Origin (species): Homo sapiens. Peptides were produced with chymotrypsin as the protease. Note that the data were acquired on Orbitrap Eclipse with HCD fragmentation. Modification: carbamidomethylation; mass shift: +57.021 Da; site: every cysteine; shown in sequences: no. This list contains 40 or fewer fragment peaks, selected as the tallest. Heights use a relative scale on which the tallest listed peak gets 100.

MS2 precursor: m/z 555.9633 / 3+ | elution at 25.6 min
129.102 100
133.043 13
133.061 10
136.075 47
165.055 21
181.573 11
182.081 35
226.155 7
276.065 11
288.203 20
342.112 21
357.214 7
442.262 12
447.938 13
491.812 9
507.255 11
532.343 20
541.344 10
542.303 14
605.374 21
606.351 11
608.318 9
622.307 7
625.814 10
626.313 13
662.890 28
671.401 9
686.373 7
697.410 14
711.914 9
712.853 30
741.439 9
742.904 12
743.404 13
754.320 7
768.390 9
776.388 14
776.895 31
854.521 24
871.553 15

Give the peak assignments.
y1+ 182.081; y2+ 342.112; y12++ 712.853; y13++ 776.895; b8+ 854.521; b9++ 491.812; b10++ 541.344; b11++ 605.374; b12++ 662.890; b13++ 742.904; y13-NH3++ 768.390; b10-H2O++ 532.343; int. DC 276.065; C(cam) immonium 133.043; Y immonium 136.075; b13++ M+1 743.404

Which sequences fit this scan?
LKIRSAGQKVQDCY
Confidence: confident, 99%

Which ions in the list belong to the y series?
y1, y2, y12 and y13.

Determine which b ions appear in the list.
b8, b9, b10, b11, b12 and b13.

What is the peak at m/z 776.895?
The peak at m/z 776.895 comes from y13++, that is, the last 13 residues (KIRSAGQKVQDCY), charge 2+.